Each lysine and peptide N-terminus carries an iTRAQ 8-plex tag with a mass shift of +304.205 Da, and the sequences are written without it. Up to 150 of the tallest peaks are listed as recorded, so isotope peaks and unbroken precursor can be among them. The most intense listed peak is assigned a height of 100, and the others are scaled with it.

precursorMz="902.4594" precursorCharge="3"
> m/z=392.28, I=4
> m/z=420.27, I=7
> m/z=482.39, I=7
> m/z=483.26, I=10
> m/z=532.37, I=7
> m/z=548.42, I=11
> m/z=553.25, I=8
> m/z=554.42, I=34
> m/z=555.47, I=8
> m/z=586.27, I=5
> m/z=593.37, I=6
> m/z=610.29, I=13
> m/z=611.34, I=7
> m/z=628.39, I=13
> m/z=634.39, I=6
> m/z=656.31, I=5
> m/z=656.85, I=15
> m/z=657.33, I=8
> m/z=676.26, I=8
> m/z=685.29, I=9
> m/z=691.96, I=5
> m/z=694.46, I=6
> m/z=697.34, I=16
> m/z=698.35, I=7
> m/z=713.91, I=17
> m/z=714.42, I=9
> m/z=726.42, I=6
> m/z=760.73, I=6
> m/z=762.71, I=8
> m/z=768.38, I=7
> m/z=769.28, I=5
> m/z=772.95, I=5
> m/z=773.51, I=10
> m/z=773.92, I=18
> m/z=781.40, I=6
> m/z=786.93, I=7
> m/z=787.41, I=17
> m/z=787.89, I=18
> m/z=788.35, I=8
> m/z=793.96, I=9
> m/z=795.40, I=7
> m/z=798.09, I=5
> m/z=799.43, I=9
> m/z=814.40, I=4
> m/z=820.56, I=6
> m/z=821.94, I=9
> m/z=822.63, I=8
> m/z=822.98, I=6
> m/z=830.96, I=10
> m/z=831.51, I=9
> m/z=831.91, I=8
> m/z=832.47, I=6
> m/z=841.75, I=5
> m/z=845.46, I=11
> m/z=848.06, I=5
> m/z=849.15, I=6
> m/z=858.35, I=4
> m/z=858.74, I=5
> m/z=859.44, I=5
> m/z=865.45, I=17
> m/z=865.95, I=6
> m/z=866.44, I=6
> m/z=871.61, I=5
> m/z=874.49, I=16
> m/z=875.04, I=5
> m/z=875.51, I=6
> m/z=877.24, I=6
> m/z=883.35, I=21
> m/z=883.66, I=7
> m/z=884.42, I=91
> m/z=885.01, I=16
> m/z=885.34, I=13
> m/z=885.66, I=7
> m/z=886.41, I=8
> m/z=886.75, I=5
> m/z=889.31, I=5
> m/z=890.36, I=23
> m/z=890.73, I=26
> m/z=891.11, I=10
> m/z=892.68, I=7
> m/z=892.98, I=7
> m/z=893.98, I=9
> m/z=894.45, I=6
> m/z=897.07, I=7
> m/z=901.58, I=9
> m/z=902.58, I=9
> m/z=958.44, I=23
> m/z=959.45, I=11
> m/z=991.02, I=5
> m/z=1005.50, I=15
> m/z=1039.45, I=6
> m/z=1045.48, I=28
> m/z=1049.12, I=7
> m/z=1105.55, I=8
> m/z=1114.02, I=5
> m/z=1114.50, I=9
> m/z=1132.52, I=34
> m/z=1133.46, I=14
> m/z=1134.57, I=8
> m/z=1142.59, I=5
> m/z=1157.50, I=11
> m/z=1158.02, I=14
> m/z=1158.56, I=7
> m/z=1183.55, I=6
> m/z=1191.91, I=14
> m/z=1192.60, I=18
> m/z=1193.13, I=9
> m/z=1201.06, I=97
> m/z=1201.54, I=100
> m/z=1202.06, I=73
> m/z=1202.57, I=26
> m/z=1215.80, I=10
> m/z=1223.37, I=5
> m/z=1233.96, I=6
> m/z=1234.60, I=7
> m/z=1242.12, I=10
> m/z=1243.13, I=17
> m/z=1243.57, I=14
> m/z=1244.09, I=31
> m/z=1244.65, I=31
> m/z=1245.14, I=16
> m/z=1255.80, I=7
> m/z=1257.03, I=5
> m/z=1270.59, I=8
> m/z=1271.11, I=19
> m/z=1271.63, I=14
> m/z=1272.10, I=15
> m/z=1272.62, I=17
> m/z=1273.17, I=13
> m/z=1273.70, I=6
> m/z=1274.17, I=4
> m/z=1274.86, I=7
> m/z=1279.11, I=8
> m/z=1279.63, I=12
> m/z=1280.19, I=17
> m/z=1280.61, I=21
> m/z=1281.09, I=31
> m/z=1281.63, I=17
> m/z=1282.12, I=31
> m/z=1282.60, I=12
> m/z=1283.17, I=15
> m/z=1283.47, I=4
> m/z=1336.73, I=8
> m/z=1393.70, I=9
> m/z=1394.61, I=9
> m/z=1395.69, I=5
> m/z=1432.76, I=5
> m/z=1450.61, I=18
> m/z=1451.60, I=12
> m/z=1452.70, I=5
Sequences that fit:
1. SSSKGSLGGGFSSGGFSGGSFSR [99%]
Mods: only the fixed ones; Explained intensity: 21%; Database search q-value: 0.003; From protein: Keratin, type I cytoskeletal 10 (KRT10, P13645); Peptide ends: one end was not made by the enzyme
Fragment ions: 553.25 (y5); 610.29 (y6); 611.34 (y6 13C); 628.39 (b7++); 656.85 (b8++); 697.34 (y7 or y15++); 787.41 (b11++); 830.96 (b12++); 874.49 (b13++); 884.42 (y9-NH3); 958.44 (y10); 959.45 (y10 13C); 1045.48 (y11); 1132.52 (y12); 1133.46 (y12 13C); 1142.59 (b6); 1157.50 (y22++); 1255.80 (b7); 1279.63 (y13); 1336.73 (y14); 1393.70 (y15); 1394.61 (y15 13C); 1450.61 (y16); 1451.60 (y16 13C)

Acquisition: The biological source of the sample is Homo sapiens. Recorded for this sample: material: brain frontal lobe extract; clinical group: non-dementia postmortem; extract: streptavidin affinity capture eluate with biotinylated somatostatin peptide baits; mixed baits: SST28, SST14, SST14Δ7–10 control. Proteins were proteolysed with trypsin. Instrument used: Orbitrap Fusion ETD. Fragmentation used: CID. Expect fragment mass errors of up to 0.5 m/z.